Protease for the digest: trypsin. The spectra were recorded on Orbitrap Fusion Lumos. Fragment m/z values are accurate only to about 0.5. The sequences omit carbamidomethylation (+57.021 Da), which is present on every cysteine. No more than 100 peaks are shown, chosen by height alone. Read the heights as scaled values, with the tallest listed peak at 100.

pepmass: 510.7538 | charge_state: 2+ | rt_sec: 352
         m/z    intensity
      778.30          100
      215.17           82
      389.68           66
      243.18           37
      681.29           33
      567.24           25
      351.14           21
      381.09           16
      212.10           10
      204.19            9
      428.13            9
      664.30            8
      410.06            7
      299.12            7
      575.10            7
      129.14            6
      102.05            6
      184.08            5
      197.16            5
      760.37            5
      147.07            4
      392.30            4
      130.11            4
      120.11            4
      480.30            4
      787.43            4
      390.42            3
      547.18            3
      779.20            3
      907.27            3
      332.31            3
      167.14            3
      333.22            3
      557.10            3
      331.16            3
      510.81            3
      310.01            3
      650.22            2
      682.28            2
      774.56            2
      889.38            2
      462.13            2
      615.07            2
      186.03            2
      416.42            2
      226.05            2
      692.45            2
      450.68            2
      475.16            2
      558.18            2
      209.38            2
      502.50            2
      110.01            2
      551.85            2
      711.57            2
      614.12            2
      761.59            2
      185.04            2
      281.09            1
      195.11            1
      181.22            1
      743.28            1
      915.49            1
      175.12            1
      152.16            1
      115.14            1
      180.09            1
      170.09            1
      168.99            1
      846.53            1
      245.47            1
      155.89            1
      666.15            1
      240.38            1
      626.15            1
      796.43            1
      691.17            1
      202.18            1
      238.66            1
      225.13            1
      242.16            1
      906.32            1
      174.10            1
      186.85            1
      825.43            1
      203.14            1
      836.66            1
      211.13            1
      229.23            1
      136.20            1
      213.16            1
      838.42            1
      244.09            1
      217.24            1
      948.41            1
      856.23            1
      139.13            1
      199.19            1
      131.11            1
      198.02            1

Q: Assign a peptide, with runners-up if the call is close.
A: LEPNSEFGK (prob. 99%)

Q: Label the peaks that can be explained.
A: imm F = 120.11; y_1-18 = 129.14; y_1 = 147.07; y_2-18 = 186.03; y_2 = 204.19; a_2 = 215.17; b_2 = 243.18; y_3 = 351.14; y_7-18^2 or y_7-17^2 = 381.09; y_7^2 = 389.68; y_4-18 = 462.13; y_4 = 480.30; y_5 = 567.24; y_6-17 = 664.30; y_6 = 681.29; y_6 M+1 = 682.28; y_7-18 = 760.37; y_7 = 778.30; y_7 M+1 = 779.20; y_8-18 = 889.38

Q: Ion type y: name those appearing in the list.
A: y1, y2, y3, y4, y5, y6 and y7.

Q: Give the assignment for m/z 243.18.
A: The peak at m/z 243.18 is b_2: the first 2 residues (LE), charge 1+.